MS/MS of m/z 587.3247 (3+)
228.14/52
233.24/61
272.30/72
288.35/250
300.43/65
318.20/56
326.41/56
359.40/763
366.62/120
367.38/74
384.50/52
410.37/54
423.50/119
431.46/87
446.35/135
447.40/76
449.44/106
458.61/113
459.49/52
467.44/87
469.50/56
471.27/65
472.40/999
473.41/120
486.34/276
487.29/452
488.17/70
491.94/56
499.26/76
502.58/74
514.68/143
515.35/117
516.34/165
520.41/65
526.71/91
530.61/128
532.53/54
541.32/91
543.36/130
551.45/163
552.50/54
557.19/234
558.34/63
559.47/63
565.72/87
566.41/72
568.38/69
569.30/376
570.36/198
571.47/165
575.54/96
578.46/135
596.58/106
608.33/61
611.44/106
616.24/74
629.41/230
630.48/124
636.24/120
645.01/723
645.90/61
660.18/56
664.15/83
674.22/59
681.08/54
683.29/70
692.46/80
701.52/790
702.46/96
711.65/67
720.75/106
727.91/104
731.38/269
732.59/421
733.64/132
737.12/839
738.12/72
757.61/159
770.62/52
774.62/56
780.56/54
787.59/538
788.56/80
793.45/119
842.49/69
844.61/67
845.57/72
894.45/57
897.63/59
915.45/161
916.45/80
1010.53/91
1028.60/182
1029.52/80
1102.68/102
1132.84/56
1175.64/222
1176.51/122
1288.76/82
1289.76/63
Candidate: GEIDDVQSAIFLIALR
Confidence in the match: almost certain, 99%
Not ruled out: -
PTMs: none; Molecular formula: C79H130N20O25; Monoisotopic mass: 1758.9516 Da; Bonds covered: 12 of 15
Matched peaks:
272.30,a3
288.35,y2
359.40,y3
423.50,y7²⁺
449.44,b9-H2O²⁺
458.61,b9²⁺ or y8²⁺
472.40,y4
473.41,y4 iso1
502.58,y9²⁺
566.41,y10²⁺
611.44,b6-H2O
629.41,b6
630.48,b6 iso1
645.01,b12²⁺
692.46,b13-H2O²⁺
701.52,b13²⁺
731.38,y13²⁺
732.59,y6
733.64,y6 iso1
737.12,b14²⁺
787.59,y14²⁺
793.45,b15²⁺
844.61,b8
845.57,y7
915.45,b9
916.45,b9 iso1
1028.60,b10
1029.52,b10 iso1
1175.64,b11
1176.51,b11 iso1
1288.76,b12
1289.76,b12 iso1

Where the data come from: The study's record names Bathymodiolus thermophilus and Bathymodiolus azoricus. Sample conditions: material: gill tissue. The digesting enzyme was trypsin. MS2 resolution: low (0.5 m/z tolerance).